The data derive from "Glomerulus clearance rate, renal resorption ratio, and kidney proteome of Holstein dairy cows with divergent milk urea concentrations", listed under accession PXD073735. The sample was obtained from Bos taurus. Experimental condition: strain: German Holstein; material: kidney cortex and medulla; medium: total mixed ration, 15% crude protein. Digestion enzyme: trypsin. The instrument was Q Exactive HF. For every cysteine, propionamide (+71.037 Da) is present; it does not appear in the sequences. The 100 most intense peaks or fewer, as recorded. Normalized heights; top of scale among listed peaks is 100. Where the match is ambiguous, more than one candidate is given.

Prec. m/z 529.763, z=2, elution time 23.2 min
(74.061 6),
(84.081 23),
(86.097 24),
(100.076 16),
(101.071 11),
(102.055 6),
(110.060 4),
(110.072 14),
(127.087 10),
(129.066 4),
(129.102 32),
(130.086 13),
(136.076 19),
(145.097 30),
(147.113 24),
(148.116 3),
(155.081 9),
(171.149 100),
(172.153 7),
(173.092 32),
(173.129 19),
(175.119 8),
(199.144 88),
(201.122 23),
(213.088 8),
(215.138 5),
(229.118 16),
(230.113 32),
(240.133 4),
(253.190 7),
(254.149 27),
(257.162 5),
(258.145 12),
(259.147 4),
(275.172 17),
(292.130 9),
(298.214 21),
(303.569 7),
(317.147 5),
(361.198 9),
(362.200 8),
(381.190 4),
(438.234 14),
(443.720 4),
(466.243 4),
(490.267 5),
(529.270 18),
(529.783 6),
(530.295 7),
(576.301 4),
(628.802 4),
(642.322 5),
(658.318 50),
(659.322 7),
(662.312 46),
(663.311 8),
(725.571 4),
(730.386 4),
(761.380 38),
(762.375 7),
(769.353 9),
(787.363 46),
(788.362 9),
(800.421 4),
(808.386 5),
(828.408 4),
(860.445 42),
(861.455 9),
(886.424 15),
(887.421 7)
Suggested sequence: ATVEGYYQK
Reliability: almost certain
Chemical formula: C48H71N11O16
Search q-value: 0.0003
From protein: Phosphoacetylglucosamine mutase (PGM3, A0A3Q1LUV2)
Species: Bos taurus
Order taken from the database: A1-T2, G5-Y6
Fragment assignments: immonium T at 74.061, immonium K-NH3 at 84.081, immonium Q at 101.071, immonium E at 102.055, y(1)-H2O at 129.102, y(1)-NH3 at 130.086, immonium Y at 136.076, a(2) at 145.097, y(1) at 147.113, y(1) M+1 at 148.116, b(2)-H2O at 155.081, b(2) at 173.092, b(3)-H2O at 254.149, y(2)-H2O at 257.162, y(2)-NH3 at 258.145, y(2)-NH3 M+1 at 259.147, y(2) at 275.172, y(3) at 438.234, y(7)^2 at 443.720, y(5) at 658.318, y(5) M+1 at 659.322, y(6)-H2O at 769.353, y(6) at 787.363, y(6) M+1 at 788.362, y(7) at 886.424, y(7) M+1 at 887.421
Probably co-isolated: VVVVGDQSAGK (2+), giving b(2) at 199.144, b(3) at 298.214, y(4) at 362.200, y(7) at 662.312, y(8) at 761.380, y(9) at 860.445